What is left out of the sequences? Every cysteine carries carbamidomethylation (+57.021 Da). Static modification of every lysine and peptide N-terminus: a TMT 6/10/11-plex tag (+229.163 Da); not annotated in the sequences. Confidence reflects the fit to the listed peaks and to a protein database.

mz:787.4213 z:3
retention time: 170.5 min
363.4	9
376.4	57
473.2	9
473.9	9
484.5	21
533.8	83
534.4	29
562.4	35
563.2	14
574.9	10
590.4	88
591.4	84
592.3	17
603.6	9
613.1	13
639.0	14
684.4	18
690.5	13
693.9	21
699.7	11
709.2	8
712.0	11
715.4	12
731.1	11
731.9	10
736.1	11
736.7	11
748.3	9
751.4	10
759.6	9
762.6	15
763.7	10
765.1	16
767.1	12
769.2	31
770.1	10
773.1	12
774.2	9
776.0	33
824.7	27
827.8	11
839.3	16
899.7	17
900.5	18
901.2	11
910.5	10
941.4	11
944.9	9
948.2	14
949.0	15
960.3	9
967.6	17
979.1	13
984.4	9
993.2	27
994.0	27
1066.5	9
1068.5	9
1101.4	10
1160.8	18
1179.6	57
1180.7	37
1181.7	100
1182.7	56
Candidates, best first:
  M[Oxidation]DM[Oxidation]SIQVIPFIDFWK, 99%
PTMs: oxidation on M1 and oxidation on M3
Explained intensity: 45%
Backbone bonds with an ion: 7 of 14
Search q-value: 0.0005
Measured neutral mass: 2359.242 Da
Residues whose order the peaks leave open: M1-I5, P9-I11, D12-F13
Explained peaks:
y1: 376.4
y2: 562.4
y7: 1181.7
b5: 839.3
b6: 967.6
b7: 1066.5
b7^2: 533.8
b8: 1179.6
b8^2: 590.4
b11^2: 769.2
b9^2 or y8-H2O^2: 639.0
y2 13C: 563.2
b8 13C: 1180.7
y7 13C: 1182.7

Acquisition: Species: Paratrimastix pyriformis. Sample conditions: material: cells; tmt channels: differential centrifugation subcellular fractions (LOPIT). Enzyme used for proteolysis: trypsin. These are CID spectra acquired on Orbitrap Fusion. Fragment m/z values are accurate only to about 0.5.